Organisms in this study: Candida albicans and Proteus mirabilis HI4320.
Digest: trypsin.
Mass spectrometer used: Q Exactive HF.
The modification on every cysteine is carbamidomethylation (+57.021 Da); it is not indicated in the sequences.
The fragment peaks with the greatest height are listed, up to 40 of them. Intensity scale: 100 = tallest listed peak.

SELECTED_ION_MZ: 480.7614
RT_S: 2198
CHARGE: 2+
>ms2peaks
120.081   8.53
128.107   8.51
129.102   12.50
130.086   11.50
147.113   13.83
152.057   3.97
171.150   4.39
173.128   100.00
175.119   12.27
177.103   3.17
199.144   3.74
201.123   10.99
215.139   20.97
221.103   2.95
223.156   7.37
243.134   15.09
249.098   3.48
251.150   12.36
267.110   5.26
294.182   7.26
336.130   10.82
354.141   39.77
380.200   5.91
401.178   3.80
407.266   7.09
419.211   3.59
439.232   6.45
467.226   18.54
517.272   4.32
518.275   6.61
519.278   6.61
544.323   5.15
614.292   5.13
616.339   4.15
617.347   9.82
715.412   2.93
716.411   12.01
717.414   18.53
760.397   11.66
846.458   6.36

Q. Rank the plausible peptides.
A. SLSEHLFK, probability 99%

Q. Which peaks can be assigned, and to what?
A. 173.128 a2, 354.141 int. SEH, 467.226 int. LSEH, 147.113 y1, 129.102 y1-H2O, 760.397 y6, 130.086 y1-NH3, 201.123 b2, 336.130 int. SEH-H2O, 120.081 Imm-F, 294.182 y2, 407.266 y3, 544.323 y4

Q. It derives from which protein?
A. UPF0227 protein PMI0874 (PMI0874, B4EVE8, Proteus mirabilis), residues 164 to 171.